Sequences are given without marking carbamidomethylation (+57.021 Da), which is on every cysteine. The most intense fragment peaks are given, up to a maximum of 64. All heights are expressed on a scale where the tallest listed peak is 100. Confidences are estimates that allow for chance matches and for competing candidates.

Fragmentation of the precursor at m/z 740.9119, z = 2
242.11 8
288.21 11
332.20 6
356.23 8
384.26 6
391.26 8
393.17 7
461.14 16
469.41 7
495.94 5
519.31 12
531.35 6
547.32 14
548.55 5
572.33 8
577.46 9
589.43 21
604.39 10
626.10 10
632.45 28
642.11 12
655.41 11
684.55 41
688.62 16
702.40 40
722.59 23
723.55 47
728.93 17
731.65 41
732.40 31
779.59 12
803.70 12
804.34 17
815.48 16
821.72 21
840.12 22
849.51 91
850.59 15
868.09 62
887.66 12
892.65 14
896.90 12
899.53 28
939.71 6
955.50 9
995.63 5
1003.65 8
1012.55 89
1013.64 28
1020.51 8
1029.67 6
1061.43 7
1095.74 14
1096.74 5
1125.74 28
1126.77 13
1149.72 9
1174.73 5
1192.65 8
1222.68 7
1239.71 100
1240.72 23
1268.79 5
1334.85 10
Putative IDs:
  LKNLYFLQENAK 99%
Mods: none
Monoisotopic mass: 1479.8086 Da
Error: +0.5 ppm
Explained intensity: 56%
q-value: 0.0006
Protein: Uncharacterized protein (NWMN_2045, A0A0H3K9S4)
Fragment assignments: y3 (332.20) | y5 (589.43) | y6 (702.40) | y7 (849.51) | y8 (1012.55) | y9 (1125.74) | y10 (1239.71) | y11++ (684.55) | b2 (242.11) | b3 (356.23) | b4 (469.41) | b5 (632.45) | b6 (779.59) | b7 (892.65) | b8 (1020.51) | b9 (1149.72) | b11 (1334.85) | y5-NH3 (572.33) | y8-NH3 (995.63) | y10-NH3 (1222.68) | b8-NH3 (1003.65) | a5 (604.39) | precursor-H2O++ (731.65) | y7 isotope (850.59) | y8 isotope (1013.64) | y9 isotope (1126.77) | y10 isotope (1240.72)

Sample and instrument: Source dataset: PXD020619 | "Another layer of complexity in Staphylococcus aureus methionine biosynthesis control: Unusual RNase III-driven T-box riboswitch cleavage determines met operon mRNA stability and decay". Species of origin: Staphylococcus aureus subsp. aureus str. Newman. Sample details: strain: Newman; material: cells; medium: chemically defined medium without methionine; treatment: methionine addition after methionine deprivation; dose: 10 mM methionine. Protein digestion was performed with trypsin. Fragments were measured at unit resolution, so match them within 0.5 m/z.